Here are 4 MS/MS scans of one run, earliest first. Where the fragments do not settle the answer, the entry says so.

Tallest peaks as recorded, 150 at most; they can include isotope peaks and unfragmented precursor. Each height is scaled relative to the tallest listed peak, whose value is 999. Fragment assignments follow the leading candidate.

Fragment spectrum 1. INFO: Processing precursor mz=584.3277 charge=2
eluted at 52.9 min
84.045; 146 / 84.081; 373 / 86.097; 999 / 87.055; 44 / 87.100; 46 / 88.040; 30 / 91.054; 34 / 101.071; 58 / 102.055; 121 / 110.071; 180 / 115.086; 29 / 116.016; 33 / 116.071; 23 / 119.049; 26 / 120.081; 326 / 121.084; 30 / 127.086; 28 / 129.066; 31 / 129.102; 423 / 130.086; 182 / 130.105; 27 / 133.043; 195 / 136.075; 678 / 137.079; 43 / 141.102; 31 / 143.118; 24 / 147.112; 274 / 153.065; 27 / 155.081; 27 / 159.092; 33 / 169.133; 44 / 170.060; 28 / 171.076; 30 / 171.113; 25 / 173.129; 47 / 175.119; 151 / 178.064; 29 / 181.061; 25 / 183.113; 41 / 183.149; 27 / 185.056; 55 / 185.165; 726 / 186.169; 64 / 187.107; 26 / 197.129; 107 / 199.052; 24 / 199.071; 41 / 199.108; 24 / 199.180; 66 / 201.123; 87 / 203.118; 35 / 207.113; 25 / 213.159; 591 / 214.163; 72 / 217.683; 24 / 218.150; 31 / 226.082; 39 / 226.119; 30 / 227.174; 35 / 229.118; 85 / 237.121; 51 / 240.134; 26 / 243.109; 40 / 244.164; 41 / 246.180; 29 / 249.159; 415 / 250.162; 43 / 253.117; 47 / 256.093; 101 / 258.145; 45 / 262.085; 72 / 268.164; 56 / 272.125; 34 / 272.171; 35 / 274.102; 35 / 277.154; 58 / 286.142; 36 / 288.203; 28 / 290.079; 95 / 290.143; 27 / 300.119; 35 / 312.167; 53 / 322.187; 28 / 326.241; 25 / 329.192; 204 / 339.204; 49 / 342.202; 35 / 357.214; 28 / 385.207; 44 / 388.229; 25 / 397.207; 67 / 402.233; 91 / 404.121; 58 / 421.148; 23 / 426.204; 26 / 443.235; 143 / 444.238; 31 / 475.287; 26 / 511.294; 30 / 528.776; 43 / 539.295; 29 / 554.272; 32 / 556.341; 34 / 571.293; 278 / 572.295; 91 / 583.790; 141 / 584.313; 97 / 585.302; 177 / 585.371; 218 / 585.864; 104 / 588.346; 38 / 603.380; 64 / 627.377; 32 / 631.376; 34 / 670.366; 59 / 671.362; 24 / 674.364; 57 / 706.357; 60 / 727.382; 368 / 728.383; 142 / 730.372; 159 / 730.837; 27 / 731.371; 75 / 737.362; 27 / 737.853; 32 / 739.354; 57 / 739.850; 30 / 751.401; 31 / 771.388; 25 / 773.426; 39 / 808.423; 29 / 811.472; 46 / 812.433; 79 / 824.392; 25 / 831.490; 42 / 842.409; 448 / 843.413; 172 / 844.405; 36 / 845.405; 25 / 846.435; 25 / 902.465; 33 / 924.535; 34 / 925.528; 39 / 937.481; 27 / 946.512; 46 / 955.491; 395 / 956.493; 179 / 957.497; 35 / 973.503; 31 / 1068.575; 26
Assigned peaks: nothing assigned
Proposed sequence: unidentified

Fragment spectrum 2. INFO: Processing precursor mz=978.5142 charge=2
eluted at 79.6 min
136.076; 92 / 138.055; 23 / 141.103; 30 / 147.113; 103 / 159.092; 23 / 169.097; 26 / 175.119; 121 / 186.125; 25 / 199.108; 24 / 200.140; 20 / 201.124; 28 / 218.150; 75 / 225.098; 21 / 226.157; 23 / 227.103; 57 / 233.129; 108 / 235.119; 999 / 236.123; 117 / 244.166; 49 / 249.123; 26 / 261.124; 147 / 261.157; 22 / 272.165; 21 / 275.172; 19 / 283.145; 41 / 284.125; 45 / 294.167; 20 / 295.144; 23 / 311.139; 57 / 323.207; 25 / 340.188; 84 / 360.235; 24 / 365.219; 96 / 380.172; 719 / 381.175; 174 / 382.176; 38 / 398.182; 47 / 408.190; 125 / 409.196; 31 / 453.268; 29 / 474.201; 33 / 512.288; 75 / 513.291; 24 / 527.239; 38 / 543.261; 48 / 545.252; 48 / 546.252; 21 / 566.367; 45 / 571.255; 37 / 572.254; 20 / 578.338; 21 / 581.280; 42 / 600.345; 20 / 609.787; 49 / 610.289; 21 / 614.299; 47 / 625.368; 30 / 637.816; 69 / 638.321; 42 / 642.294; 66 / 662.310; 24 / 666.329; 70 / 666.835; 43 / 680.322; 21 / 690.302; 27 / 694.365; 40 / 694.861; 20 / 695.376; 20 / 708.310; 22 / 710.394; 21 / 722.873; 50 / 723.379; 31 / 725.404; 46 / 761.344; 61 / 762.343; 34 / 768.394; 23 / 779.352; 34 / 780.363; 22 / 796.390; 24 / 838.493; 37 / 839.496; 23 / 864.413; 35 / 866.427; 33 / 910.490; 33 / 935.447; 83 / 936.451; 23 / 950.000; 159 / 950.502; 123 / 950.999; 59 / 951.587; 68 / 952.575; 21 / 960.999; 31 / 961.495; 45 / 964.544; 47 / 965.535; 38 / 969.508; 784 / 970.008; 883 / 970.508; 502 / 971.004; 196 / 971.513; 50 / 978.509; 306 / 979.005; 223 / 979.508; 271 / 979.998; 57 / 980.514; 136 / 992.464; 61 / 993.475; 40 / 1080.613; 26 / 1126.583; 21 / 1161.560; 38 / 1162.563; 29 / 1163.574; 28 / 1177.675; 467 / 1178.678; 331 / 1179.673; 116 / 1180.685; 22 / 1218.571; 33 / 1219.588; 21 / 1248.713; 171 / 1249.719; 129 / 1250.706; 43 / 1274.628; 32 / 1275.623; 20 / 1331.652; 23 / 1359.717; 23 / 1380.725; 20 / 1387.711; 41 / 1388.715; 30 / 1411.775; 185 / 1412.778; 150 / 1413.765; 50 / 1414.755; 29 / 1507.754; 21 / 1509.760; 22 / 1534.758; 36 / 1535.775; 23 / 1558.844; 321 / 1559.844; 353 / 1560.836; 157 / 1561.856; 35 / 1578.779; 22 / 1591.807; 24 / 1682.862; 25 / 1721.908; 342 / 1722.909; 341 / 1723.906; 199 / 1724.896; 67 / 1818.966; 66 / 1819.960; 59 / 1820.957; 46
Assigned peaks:
Y immonium: 136.076
int(AP-CO): 141.103
int(AP): 169.097
y1: 175.119
int(PE-CO): 199.108
int(PE): 227.103
int(PY-CO): 233.129
b2: 235.119
b2 isotope: 236.123
int(PY): 261.124
int(YF-CO): 283.145
int(FF): 295.144
int(YF): 311.139
int(PEL): 340.188
y2: 360.235
b3-H2O: 380.172
b3-H2O isotope: 381.175
int(FYA): 382.176
b3: 398.182
int(PYF): 408.190
int(PYF) isotope: 409.196
int(PELL): 453.268
int(YFY): 474.201
b4-H2O: 527.239
b4: 545.252
b4 isotope: 546.252
int(PYFY): 571.255
int(PYFY) isotope: 572.254
y4: 578.338
int(PYFYA): 642.294
a5: 680.322
b5-H2O: 690.302
b5: 708.310
y5: 725.404
b6-H2O: 761.344
b6-H2O isotope: 762.343
b6: 779.352
y6: 838.493
y6 isotope: 839.496
y7: 951.587
precursor-H2O++: 969.508
precursor-H2O++ isotope: 970.008
precursor-H2O++ 2nd isotope: 970.508
precursor-H2O++ 3rd isotope: 971.004
precursor++: 978.509
precursor++ isotope: 979.005
precursor++ 2nd isotope: 979.508
y8: 1080.613
y9: 1177.675
y9 isotope: 1178.678
y9 2nd isotope: 1179.673
y9 3rd isotope: 1180.685
y10: 1248.713
y10 isotope: 1249.719
y11: 1411.775
y11 isotope: 1412.778
b12-H2O: 1507.754
y12: 1558.844
y12 isotope: 1559.844
y12 2nd isotope: 1560.836
b13-H2O: 1578.779
y13: 1721.908
y13 isotope: 1722.909
y13 2nd isotope: 1723.906
y13 3rd isotope: 1724.896
y14: 1818.966
y14 isotope: 1819.960
y14 2nd isotope: 1820.957
Proposed sequence: HPYFYAPELLFFAK(+57.02)R
Posterior probability: 90%
Also possible: nothing close

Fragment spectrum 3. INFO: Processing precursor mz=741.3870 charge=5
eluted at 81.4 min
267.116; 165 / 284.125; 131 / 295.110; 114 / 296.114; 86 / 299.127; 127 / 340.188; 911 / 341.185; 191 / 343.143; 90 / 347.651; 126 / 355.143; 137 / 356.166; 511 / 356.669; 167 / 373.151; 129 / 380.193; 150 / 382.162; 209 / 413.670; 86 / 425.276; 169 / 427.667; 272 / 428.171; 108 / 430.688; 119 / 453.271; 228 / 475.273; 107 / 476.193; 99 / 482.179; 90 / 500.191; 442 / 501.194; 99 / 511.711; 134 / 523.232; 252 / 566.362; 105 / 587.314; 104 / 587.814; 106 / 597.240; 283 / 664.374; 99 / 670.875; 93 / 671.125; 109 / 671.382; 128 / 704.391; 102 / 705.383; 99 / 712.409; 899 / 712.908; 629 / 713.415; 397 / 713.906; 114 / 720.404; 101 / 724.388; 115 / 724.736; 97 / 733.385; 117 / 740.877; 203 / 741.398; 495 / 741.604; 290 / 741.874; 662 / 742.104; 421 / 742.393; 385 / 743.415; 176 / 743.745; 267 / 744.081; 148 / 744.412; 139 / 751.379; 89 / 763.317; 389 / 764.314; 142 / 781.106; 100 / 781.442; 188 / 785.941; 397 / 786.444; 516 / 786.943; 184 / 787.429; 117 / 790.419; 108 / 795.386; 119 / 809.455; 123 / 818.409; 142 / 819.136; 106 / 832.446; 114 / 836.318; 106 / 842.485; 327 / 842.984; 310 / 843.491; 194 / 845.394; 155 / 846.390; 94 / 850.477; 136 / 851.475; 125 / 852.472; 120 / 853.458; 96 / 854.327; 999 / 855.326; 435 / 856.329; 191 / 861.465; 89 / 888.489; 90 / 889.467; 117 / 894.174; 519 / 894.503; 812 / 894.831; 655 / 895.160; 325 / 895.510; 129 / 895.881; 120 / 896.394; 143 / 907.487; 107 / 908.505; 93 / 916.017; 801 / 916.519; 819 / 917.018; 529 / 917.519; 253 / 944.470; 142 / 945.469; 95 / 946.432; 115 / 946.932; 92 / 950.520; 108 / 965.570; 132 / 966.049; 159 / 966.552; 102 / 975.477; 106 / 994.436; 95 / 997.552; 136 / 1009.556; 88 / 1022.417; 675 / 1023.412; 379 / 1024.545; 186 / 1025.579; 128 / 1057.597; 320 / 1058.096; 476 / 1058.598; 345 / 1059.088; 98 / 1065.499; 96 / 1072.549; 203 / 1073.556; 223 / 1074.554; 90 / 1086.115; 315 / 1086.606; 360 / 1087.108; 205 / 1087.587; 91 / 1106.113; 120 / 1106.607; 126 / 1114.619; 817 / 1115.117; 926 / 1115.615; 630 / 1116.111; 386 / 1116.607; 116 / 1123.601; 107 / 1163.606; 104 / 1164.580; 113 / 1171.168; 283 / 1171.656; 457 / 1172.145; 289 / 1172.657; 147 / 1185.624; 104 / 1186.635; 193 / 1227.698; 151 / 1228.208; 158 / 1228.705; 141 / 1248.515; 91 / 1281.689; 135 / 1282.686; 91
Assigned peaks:
b5++: 299.127
int(PEL): 340.188
b6++: 347.651
int(C(+57.02)PP): 355.143
b7++: 427.667
b7++ isotope: 428.171
int(PELL): 453.271
b8++: 476.193
b4-H2O: 482.179
b4: 500.191
b4 isotope: 501.194
b9++: 511.711
int(PPC(+57.02)PA): 523.232
b5: 597.240
y11++: 664.374
y12-NH3++: 704.391
y6: 720.404
y19+++: 724.736
y20+++: 743.745
y20+++ isotope: 744.081
y20+++ 2nd isotope: 744.412
y21+++: 781.442
y13++: 786.444
y13++ isotope: 786.943
y7-NH3: 818.409
y22+++: 819.136
b7-H2O: 836.318
b7: 854.327
b7 isotope: 855.326
b7 2nd isotope: 856.329
y26+++: 950.520
y16++: 966.049
y16++ isotope: 966.552
y17++: 1009.556
b9: 1022.417
b9 isotope: 1023.412
y18++: 1058.096
y18++ isotope: 1058.598
y20-H2O++: 1106.113
y20-H2O++ isotope: 1106.607
y21++: 1171.656
b11: 1248.515
Proposed sequence: THTC(+57.02)PPC(+57.02)PAPELLGGPSVFLFPPK(+42.01)PKDTLMISR
Posterior probability: 45%
Also possible: THTC(+57.02)PPC(+57.02)PAPELLGGPSVFLFPPKPK(+42.01)DTLMISR [35%]

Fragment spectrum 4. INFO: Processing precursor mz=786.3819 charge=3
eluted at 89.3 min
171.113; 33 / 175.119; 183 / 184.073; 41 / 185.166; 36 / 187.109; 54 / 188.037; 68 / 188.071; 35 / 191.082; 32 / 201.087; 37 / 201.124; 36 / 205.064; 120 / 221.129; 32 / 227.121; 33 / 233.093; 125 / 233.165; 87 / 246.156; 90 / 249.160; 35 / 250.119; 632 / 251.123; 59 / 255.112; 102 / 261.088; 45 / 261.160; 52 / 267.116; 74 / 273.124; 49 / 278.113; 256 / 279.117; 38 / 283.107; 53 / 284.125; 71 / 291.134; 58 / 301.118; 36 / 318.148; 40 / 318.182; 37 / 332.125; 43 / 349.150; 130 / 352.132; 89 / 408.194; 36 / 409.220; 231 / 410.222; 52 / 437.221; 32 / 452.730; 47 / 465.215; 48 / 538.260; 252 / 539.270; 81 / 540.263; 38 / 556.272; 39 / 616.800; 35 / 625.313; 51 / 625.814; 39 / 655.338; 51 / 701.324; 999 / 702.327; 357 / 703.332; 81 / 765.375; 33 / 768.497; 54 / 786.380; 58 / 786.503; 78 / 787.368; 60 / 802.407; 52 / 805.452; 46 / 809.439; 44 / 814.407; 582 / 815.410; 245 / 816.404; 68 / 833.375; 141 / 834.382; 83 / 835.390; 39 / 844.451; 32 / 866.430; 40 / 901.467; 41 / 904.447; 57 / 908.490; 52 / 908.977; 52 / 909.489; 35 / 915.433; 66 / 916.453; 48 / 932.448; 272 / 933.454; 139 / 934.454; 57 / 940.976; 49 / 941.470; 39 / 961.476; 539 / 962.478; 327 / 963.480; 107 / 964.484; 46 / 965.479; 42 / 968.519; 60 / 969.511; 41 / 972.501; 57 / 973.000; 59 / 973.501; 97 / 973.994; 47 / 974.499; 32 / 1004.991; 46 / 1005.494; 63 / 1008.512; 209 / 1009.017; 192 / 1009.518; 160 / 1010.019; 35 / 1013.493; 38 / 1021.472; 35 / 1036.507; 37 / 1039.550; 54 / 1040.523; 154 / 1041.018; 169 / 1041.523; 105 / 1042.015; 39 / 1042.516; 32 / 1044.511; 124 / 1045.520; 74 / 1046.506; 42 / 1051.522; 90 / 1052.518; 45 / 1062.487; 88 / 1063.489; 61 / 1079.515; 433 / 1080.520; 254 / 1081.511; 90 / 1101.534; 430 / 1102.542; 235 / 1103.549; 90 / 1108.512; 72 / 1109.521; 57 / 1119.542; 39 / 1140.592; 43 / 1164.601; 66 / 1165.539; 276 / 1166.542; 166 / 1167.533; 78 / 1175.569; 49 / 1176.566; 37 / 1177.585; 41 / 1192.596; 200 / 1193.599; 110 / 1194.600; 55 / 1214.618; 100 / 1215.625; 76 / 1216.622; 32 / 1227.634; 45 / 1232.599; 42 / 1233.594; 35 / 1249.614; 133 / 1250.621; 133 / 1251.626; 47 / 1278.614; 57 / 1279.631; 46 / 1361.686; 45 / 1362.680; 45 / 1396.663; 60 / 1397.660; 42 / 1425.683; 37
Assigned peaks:
int(LG): 171.113
y1: 175.119
int(AE): 201.087
int(FL-CO): 233.165
y2: 246.156
a2: 250.119
int(MF-CO): 251.123
b2-NH3: 261.088
int(FL): 261.160
b2: 278.113
int(MF): 279.117
int(FLG): 318.182
b3-NH3: 332.125
b3: 349.150
y3: 409.220
y3 isotope: 410.222
y4: 538.260
y5: 701.324
y5 isotope: 702.327
y5 2nd isotope: 703.332
precursor+++: 786.380
y6: 814.407
y6 isotope: 815.410
y7: 961.476
y7 isotope: 962.478
y7 2nd isotope: 963.480
y7 3rd isotope: 964.484
y16++: 1004.991
y16++ isotope: 1005.494
b12: 1396.663
b12 isotope: 1397.660
Proposed sequence: NYAEAK(+57.02)DVFLGMFLYEYAR
Posterior probability: 20%
Also possible: NYAE(+57.02)AKDVFLGMFLYEYAR [15%]; NYAEAKD(+57.02)VFLGMFLYEYAR [15%]; NYAEAKDVFLGM(+57.02)FLYEYAR [15%]

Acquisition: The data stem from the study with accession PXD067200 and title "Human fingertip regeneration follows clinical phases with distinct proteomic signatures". The biological material was derived from Homo sapiens. Conditions of this sample: material: wound fluid; clinical group: fingertip amputation wound; treatment: silicone finger cap. Enzymatic digestion was performed using trypsin. MS used: Q Exactive HF.